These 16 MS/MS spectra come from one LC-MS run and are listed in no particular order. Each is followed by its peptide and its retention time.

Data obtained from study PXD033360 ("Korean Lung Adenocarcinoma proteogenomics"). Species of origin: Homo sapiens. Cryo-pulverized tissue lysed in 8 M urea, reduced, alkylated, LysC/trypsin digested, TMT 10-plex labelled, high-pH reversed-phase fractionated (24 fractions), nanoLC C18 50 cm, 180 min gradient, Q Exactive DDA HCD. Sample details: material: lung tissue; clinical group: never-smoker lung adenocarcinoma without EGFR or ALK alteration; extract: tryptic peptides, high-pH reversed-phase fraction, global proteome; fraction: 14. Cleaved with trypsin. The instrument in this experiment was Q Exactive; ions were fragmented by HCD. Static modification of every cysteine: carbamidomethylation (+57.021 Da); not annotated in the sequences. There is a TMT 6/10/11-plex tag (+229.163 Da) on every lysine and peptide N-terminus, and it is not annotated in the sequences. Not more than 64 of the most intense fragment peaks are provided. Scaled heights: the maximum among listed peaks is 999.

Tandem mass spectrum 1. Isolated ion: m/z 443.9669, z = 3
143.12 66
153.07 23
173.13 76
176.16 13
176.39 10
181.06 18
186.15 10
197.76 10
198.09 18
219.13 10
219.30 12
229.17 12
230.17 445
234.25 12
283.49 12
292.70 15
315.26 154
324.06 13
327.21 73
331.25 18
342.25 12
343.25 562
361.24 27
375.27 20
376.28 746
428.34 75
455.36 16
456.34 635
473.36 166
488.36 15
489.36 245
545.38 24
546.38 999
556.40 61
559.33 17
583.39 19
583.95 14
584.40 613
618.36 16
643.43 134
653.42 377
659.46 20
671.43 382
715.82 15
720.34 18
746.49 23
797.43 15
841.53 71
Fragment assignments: 376.28 y1; 489.36 y2; 546.38 y3; 659.46 y4; 746.49 y5; 343.25 b1; 456.34 b2; 584.40 b3; 671.43 b4; 841.53 b6; 653.42 b4-H2O; 315.26 a1; 428.34 a2; 556.40 a3; 643.43 a4; 230.17 cleaved tag
Putative peptide: LLQSLGLK
Chance of being right: 99%
RT (min): 166.1

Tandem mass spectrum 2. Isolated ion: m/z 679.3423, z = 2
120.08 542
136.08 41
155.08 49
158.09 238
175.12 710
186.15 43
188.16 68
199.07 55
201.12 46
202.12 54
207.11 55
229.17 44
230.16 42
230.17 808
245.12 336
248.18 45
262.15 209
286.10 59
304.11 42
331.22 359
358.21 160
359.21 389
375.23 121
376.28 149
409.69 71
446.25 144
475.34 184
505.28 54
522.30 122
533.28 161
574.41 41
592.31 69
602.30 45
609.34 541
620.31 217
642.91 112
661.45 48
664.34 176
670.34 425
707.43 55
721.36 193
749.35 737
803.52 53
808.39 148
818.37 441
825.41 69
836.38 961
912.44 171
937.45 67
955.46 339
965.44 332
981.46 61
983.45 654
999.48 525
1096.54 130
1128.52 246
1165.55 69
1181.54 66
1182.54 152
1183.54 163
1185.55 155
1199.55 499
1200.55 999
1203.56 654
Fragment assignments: 175.12 y1; 262.15 y2; 375.23 y3; 522.30 y4; 609.34 y5; 825.41 y7; 912.44 y8; 999.48 y9; 359.21 b1; 446.25 b2; 533.28 b3; 620.31 b4; 749.35 b5; 836.38 b6; 983.45 b7; 1096.54 b8; 158.09 y1-NH3; 245.12 y2-NH3; 358.21 y3-NH3; 592.31 y5-NH3; 721.36 y6-NH3; 808.39 y7-NH3; 981.46 y9-H2O; 602.30 b4-H2O; 818.37 b6-H2O; 965.44 b7-H2O; 1165.55 b9-H2O; 331.22 a1; 505.28 a3; 955.46 a7; 670.34 prec-H2O++; 201.12 internal IS; 286.10 internal SSE-H2O; 304.11 internal SSE; 120.08 immonium F; 230.17 cleaved tag
Putative peptide: ESSSESFISR
Chance of being right: 99%
RT (min): 107.4

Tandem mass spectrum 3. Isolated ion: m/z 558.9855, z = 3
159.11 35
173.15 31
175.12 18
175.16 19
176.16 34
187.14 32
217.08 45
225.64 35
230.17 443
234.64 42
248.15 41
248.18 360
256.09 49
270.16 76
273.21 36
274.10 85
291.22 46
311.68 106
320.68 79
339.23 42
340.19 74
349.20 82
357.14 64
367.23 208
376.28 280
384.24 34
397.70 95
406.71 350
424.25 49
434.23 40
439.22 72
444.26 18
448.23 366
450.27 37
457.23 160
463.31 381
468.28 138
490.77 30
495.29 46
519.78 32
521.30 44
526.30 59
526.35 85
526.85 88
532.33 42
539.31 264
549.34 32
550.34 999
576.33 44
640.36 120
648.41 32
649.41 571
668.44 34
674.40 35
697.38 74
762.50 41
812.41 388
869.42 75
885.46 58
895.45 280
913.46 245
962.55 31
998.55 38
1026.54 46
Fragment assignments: 376.28 y1; 463.31 y2; 550.34 y3; 649.41 y4; 762.50 y5; 367.23 b1; 468.28 b2; 234.64 b2++; 539.31 b3; 270.16 b3++; 640.36 b4; 320.68 b4++; 697.38 b5; 349.20 b5++; 812.41 b6; 406.71 b6++; 913.46 b7; 457.23 b7++; 1026.54 b8; 532.33 y3-H2O; 450.27 b2-H2O; 225.64 b2-H2O++; 521.30 b3-H2O; 311.68 b4-H2O++; 340.19 b5-H2O++; 397.70 b6-H2O++; 895.45 b7-H2O; 448.23 b7-H2O++; 339.23 a1; 885.46 a7; 998.55 a8; 217.08 internal DT; 256.09 internal TGD-H2O; 274.10 internal TGD; 230.17 cleaved tag
Putative peptide: HTATGDTIVSSK
Chance of being right: 99%
RT (min): 93.5

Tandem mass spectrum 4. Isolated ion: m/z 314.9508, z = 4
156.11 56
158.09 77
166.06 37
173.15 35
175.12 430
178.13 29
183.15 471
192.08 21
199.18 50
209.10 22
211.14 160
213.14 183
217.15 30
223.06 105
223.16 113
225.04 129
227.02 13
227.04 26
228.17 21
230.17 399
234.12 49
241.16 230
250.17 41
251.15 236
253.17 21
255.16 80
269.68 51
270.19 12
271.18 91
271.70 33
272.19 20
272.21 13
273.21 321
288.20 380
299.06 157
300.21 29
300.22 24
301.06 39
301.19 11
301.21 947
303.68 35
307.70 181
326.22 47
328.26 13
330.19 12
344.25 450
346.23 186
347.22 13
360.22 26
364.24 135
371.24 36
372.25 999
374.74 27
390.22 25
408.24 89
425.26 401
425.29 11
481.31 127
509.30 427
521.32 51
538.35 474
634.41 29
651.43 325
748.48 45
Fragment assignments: 175.12 y1; 288.20 y2; 425.26 y3; 213.14 y3++; 538.35 y4; 269.68 y4++; 651.43 y5; 326.22 y5++; 748.48 y6; 374.74 y6++; 250.17 y6+++; 301.21 b1; 372.25 b2; 509.30 b3; 255.16 b3++; 303.68 b4++; 360.22 b5++; 158.09 y1-NH3; 270.19 y2-H2O; 271.18 y2-NH3; 408.24 y3-NH3; 521.32 y4-NH3; 634.41 y5-NH3; 273.21 a1; 344.25 a2; 481.31 a3; 183.15 internal PL-CO; 209.10 internal AH; 211.14 internal PL; 223.16 internal LH-CO; 251.15 internal LH; 364.24 internal LLH; 230.17 cleaved tag
Putative peptide: AAHPLLHLR
Chance of being right: 99%
RT (min): 92.7

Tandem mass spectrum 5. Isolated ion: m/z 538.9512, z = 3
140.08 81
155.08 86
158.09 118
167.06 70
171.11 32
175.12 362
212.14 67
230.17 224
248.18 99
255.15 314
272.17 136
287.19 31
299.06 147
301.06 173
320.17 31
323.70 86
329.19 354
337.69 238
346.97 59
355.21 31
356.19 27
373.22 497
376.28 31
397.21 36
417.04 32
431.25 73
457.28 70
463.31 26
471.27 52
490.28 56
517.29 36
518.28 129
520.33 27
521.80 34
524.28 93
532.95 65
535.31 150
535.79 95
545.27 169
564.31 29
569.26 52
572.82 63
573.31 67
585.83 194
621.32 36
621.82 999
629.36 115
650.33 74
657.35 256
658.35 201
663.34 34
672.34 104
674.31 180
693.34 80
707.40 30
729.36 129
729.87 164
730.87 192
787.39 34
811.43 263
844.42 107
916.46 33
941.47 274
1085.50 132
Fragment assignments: 175.12 y1; 272.17 y2; 373.22 y3; 545.27 y5; 674.31 y6; 787.39 y7; 844.42 y8; 941.47 y9; 621.32 y12++; 287.19 b1; 431.25 b3; 518.28 b4; 337.69 b5++; 471.27 b8++; 535.79 b9++; 564.31 b10++; 621.82 b11++; 672.34 b12++; 158.09 y1-NH3; 255.15 y2-NH3; 355.21 y3-H2O; 356.19 y3-NH3; 657.35 b5-NH3; 811.43 b7-NH3; 663.34 b12-H2O++; 490.28 a4; 532.95 prec-H2O+++; 155.08 internal PG; 171.11 internal GI; 397.21 internal PGIE; 569.26 internal PGIEGD; 230.17 cleaved tag
Putative peptide: GSGSRPGIEGDTPR
Chance of being right: 99%
RT (min): 79.3

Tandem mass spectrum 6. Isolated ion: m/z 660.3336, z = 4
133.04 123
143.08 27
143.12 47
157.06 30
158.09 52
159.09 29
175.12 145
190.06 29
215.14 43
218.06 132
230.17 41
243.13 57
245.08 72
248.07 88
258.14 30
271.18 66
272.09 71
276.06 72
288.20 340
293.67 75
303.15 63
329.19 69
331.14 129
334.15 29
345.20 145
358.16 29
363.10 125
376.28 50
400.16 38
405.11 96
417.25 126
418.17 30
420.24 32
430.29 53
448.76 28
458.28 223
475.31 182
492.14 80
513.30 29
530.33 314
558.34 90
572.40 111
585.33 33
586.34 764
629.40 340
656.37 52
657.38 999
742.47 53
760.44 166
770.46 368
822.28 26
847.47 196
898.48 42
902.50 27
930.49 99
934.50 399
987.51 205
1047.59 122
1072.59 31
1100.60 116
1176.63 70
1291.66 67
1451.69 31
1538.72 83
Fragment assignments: 175.12 y1; 288.20 y2; 417.25 y3; 530.33 y4; 629.40 y5; 760.44 y6; 847.47 y7; 934.50 y8; 1047.59 y9; 1176.63 y10; 1291.66 y11; 1451.69 y12; 1538.72 y13; 345.20 b1; 458.28 b2; 586.34 b3; 657.38 b4; 770.46 b5; 930.49 b6; 987.51 b7; 1100.60 b8; 158.09 y1-NH3; 271.18 y2-NH3; 513.30 y4-NH3; 430.29 a2; 558.34 a3; 742.47 a5; 902.50 a6; 190.06 internal CG-CO; 215.14 internal EL-CO; 218.06 internal CG; 243.13 internal EL; 245.08 internal DE; 248.07 internal SC; 258.14 internal GIS; 276.06 internal CD; 331.14 internal ICG; 358.16 internal DEL; 363.10 internal SCD; 405.11 internal CDE; 418.17 internal CGIS; 492.14 internal SCDE; 133.04 immonium C(cam); 230.17 cleaved tag
Putative peptide: DLQAICGISCDELSSMVLELR
Chance of being right: 99%
RT (min): 179.8

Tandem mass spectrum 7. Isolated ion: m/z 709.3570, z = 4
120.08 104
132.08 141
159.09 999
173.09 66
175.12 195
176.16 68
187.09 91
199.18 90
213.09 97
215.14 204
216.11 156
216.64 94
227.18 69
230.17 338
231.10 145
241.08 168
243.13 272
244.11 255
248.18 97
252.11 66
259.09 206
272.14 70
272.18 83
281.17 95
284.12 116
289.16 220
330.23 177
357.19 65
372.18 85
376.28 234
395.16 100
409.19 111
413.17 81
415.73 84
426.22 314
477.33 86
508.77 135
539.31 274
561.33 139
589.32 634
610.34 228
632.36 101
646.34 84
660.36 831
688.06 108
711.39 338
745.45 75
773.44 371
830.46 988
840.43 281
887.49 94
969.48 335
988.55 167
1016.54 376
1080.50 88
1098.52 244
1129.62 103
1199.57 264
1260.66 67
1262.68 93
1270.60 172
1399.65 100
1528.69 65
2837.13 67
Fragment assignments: 175.12 y1; 289.16 y2; 426.22 y3; 539.31 y4; 610.34 y5; 711.39 y6; 840.43 y7; 969.48 y8; 1098.52 y9; 1199.57 y10; 1270.60 y11; 1399.65 y12; 1528.69 y13; 272.14 y2-NH3; 409.19 y3-NH3; 1080.50 y9-H2O; 589.32 b3-CH4SO; 660.36 b4-CH4SO; 773.44 b5-CH4SO; 830.46 b6-CH4SO; 1016.54 b7-CH4SO; 1129.62 b8-CH4SO; 357.19 internal IGW; 372.18 internal LEE; 120.08 immonium F; 159.09 immonium W; 230.17 cleaved tag
Putative peptide: M[Oxidation]FEAIGWILEEATEEETALHNR
Chance of being right: 90%
RT (min): 172.0

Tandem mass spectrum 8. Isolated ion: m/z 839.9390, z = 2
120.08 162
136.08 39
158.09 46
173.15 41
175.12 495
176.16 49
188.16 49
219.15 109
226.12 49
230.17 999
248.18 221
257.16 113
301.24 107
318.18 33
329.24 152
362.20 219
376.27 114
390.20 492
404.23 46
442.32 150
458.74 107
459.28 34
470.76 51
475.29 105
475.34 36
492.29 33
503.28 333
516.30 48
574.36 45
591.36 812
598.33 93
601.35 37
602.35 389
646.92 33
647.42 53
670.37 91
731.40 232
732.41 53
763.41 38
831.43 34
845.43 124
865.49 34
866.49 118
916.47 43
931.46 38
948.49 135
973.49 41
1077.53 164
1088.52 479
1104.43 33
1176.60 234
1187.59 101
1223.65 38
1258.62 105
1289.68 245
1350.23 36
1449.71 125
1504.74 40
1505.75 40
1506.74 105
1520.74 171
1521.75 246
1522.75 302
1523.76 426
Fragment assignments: 175.12 y1; 492.29 y4; 591.36 y5; 763.41 y7; 948.49 y9; 1077.53 y10; 1176.60 y11; 1289.68 y12; 390.20 b1; 503.28 b2; 602.35 b3; 731.40 b4; 845.43 b5; 916.47 b6; 973.49 b7; 1088.52 b8; 1187.59 b9; 1258.62 b10; 158.09 y1-NH3; 257.16 y2-NH3; 404.23 y3-NH3; 931.46 y9-NH3; 362.20 a1; 475.29 a2; 574.36 a3; 831.43 prec-NH3++; 318.18 internal VAF; 120.08 immonium F; 230.17 cleaved tag
Putative peptide: CLVENAGDVAFVR
Chance of being right: 99%
RT (min): 149.2

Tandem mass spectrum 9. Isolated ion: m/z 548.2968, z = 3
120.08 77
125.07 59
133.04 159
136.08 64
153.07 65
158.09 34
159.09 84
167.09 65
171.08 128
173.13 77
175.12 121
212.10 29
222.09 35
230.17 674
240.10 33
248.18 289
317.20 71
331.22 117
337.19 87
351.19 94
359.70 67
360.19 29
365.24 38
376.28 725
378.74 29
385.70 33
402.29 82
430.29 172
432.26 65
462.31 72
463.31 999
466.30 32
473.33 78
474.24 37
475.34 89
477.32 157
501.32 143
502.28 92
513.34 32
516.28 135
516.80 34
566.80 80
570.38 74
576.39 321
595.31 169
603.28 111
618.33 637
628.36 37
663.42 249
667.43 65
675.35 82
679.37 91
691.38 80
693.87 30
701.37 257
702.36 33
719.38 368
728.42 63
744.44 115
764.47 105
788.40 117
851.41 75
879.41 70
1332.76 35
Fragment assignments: 376.28 y1; 463.31 y2; 576.39 y3; 663.42 y4; 764.47 y5; 331.22 b1; 432.26 b2; 618.33 b4; 719.38 b5; 879.41 b6; 701.37 b5-H2O; 691.38 a5; 851.41 a6; 133.04 immonium C(cam); 230.17 cleaved tag
Putative peptide: TTDATCTSLSK
Chance of being right: 99%
RT (min): 107.6

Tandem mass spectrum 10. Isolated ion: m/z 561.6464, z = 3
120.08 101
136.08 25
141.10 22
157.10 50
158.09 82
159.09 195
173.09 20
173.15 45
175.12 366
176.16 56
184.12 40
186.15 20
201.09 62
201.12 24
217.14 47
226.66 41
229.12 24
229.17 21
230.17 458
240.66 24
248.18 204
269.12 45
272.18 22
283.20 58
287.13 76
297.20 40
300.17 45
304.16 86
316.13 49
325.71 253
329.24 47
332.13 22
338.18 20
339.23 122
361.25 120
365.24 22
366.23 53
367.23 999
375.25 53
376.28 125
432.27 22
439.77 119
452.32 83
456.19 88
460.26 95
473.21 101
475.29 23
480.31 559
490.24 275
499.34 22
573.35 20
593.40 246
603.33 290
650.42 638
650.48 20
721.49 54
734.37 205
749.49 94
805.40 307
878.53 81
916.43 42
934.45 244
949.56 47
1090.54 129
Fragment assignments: 175.12 y1; 304.16 y2; 490.24 y3; 603.33 y4; 734.37 y5; 805.40 y6; 934.45 y7; 1090.54 y9; 367.23 b1; 184.12 b1++; 480.31 b2; 240.66 b2++; 593.40 b3; 297.20 b3++; 650.42 b4; 325.71 b4++; 749.49 b5; 375.25 b5++; 878.53 b6; 439.77 b6++; 949.56 b7; 475.29 b7++; 158.09 y1-NH3; 287.13 y2-NH3; 473.21 y3-NH3; 916.43 y7-H2O; 339.23 a1; 452.32 a2; 721.49 a5; 157.10 internal GV; 173.09 internal EA-CO; 201.09 internal EA; 201.12 internal VE-CO; 229.12 internal VE; 272.18 internal LW-CO; 300.17 internal LW; 316.13 internal WE; 332.13 internal EAM; 159.09 immonium W; 230.17 cleaved tag
Putative peptide: HLLGVEAMLWER
Chance of being right: 99%
RT (min): 159.0

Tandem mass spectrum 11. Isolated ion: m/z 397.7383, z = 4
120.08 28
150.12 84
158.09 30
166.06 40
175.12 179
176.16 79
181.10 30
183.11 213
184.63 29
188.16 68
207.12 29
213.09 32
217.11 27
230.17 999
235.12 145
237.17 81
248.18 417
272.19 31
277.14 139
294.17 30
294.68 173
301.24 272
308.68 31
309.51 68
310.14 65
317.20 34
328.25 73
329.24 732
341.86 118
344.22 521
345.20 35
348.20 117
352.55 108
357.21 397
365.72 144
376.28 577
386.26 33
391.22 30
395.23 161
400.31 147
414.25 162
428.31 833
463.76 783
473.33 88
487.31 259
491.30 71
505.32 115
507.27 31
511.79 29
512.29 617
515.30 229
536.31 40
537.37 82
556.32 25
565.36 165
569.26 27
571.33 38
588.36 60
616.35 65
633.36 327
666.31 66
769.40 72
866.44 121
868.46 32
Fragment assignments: 376.28 y1; 536.31 y2; 633.36 y3; 395.23 y4++; 463.76 y5++; 309.51 y5+++; 512.29 y6++; 341.86 y6+++; 329.24 b1; 428.31 b2; 565.36 b3; 301.24 a1; 400.31 a2; 537.37 a3; 207.12 internal HP-CO; 235.12 internal HP; 294.17 internal HR; 391.22 internal PHR; 230.17 cleaved tag
Putative peptide: VVHPHRPCK
Chance of being right: 99%
RT (min): 68.7

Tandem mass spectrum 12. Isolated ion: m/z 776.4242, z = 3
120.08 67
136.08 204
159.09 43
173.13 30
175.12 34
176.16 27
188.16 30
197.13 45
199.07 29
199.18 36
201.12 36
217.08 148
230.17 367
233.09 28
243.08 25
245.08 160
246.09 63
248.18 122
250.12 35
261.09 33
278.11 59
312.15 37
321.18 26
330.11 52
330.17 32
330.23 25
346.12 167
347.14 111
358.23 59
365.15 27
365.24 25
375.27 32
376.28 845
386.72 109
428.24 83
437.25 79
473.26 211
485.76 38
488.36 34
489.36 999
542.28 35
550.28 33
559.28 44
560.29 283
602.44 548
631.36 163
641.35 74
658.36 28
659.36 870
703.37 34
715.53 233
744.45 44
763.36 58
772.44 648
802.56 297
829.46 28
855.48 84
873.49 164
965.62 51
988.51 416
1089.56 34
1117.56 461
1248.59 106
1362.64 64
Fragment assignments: 376.28 y1; 489.36 y2; 602.44 y3; 715.53 y4; 802.56 y5; 965.62 y6; 358.23 b1; 473.26 b2; 560.29 b3; 659.36 b4; 772.44 b5; 873.49 b6; 988.51 b7; 1117.56 b8; 1248.59 b9; 1362.64 b10; 542.28 b3-H2O; 641.35 b4-H2O; 855.48 b6-H2O; 330.23 a1; 631.36 a4; 744.45 a5; 1089.56 a8; 173.13 internal SL-CO; 199.07 internal TD-H2O; 201.12 internal SL; 217.08 internal TD; 243.08 internal EM-H2O; 245.08 internal DE; 246.09 internal MN; 250.12 internal NY-CO; 261.09 internal EM; 278.11 internal NY; 312.15 internal ITD-H2O; 330.17 internal ITD; 346.12 internal TDE; 347.14 internal NYS-H2O; 365.15 internal NYS; 136.08 immonium Y; 230.17 cleaved tag
Putative peptide: QDSVITDEMNYSLILK
Chance of being right: 99%
RT (min): 170.8

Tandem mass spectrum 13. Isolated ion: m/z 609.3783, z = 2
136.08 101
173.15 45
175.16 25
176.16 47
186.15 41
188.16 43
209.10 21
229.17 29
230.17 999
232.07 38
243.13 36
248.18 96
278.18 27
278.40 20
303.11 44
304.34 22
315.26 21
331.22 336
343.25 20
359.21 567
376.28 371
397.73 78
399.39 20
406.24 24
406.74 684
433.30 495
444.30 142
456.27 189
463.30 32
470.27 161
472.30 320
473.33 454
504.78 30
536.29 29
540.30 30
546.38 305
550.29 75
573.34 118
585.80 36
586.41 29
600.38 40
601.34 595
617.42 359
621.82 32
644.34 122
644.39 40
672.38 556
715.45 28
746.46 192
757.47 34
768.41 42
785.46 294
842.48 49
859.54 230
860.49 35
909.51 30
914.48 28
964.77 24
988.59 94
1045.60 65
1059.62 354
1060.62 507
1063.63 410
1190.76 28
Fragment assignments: 376.28 y1; 433.30 y2; 546.38 y3; 617.42 y4; 746.46 y5; 859.54 y6; 359.21 b1; 472.30 b2; 601.34 b3; 672.38 b4; 785.46 b5; 842.48 b6; 331.22 a1; 444.30 a2; 573.34 a3; 757.47 a5; 600.38 prec-H2O++; 243.13 internal LE; 230.17 cleaved tag
Putative peptide: ELEALGK
Chance of being right: 99%
RT (min): 133.6

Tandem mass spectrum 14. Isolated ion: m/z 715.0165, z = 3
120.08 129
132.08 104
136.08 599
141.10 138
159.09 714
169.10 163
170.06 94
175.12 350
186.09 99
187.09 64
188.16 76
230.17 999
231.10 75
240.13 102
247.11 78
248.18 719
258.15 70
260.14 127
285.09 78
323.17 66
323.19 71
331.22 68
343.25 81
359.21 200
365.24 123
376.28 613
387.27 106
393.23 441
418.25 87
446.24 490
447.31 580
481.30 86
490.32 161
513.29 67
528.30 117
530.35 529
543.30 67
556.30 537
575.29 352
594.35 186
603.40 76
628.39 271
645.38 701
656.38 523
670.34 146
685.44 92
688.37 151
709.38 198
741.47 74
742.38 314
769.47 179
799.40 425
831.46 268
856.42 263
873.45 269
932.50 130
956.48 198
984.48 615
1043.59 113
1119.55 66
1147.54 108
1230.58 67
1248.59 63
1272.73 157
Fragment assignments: 376.28 y1; 447.31 y2; 594.35 y3; 709.38 y4; 393.23 b1; 556.30 b2; 742.38 b3; 799.40 b4; 856.42 b5; 984.48 b6; 1147.54 b7; 1248.59 b8; 530.35 y3-CH4SO; 645.38 y4-CH4SO; 831.46 y5-CH4SO; 932.50 y6-CH4SO; 1230.58 b8-H2O; 365.24 a1; 528.30 a2; 956.48 a6; 1119.55 a7; 136.08 immonium Y; 159.09 immonium W; 230.17 cleaved tag
Putative peptide: YYWGGQYTWDM[Oxidation]AK
Chance of being right: 99%
RT (min): 160.0

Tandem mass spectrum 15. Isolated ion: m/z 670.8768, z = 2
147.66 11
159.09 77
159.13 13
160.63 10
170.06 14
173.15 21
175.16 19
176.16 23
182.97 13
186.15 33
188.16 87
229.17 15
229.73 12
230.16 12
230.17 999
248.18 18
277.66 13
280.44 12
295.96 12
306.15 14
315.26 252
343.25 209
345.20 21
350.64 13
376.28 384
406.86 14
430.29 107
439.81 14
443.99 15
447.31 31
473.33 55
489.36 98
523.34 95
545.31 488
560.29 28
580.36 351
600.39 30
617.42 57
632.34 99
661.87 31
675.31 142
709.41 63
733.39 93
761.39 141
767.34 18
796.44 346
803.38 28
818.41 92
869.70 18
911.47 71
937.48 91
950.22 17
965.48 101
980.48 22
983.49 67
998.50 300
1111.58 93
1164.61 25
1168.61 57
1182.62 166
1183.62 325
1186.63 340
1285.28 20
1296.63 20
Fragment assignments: 376.28 y1; 523.34 y2; 580.36 y3; 709.41 y4; 796.44 y5; 911.47 y6; 998.50 y7; 343.25 b1; 430.29 b2; 545.31 b3; 632.34 b4; 761.39 b5; 818.41 b6; 965.48 b7; 980.48 y7-H2O; 315.26 a1; 733.39 a5; 937.48 a7; 661.87 prec-H2O++; 230.17 cleaved tag
Putative peptide: ISDSEGFK
Chance of being right: 99%
RT (min): 125.5

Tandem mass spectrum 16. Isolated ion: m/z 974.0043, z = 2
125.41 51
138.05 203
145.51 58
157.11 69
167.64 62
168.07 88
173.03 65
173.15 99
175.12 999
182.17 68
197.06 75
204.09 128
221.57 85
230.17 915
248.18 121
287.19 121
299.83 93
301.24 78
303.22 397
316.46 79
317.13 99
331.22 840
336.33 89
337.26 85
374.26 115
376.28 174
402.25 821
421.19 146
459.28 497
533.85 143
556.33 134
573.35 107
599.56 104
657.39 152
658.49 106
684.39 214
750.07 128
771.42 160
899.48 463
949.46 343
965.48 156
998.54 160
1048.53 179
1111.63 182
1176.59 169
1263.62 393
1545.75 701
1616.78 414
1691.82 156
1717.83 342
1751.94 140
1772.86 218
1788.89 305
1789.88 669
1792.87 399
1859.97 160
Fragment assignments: 175.12 y1; 421.19 y3; 949.46 y8; 1048.53 y9; 1176.59 y10; 1263.62 y11; 1545.75 y14; 1616.78 y15; 331.22 b1; 402.25 b2; 459.28 b3; 556.33 b4; 684.39 b5; 771.42 b6; 899.48 b7; 998.54 b8; 1111.63 b9; 157.11 y1-H2O; 303.22 a1; 374.26 a2; 965.48 prec-NH3++; 317.13 internal CGV; 230.17 cleaved tag
Putative peptide: TAGPQSQVLCGVVMDR
Chance of being right: 99%
RT (min): 143.4